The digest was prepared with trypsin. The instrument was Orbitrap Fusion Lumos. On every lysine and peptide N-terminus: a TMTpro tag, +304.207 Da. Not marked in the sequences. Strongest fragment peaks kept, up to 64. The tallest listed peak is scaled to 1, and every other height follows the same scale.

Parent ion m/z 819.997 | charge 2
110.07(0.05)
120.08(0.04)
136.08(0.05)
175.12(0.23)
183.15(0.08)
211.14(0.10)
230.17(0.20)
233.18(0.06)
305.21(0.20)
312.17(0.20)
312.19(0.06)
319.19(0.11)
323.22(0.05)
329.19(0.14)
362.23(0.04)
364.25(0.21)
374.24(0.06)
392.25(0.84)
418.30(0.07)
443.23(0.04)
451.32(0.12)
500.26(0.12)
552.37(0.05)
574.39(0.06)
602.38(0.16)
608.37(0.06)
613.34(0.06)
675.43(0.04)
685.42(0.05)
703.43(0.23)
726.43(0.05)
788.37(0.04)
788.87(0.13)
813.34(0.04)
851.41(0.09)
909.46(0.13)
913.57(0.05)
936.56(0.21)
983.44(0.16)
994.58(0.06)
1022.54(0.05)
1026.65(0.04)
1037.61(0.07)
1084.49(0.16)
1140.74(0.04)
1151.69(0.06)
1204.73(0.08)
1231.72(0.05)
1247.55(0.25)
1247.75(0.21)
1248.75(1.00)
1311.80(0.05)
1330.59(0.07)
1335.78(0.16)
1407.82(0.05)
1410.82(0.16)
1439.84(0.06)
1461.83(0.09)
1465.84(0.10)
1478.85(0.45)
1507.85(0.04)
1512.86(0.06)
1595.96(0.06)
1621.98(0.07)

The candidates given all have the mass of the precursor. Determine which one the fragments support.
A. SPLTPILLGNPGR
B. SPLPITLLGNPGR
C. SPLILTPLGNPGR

A fits best.

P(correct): 99%
Interpreted peaks:
175.12 → y1
305.21 → intact tag
312.17 → y3-NH3
312.19 → internal-PLT
329.19 → y3
364.25 → a1
392.25 → b1
443.23 → y4
500.26 → y5
574.39 → a3
602.38 → b3
608.37 → internal-PILLGN
613.34 → y6
675.43 → a4
685.42 → b4-H2O
703.43 → b4
726.43 → y7
913.57 → b6
936.56 → y9
1026.65 → b7
1037.61 → y10
1247.75 → y12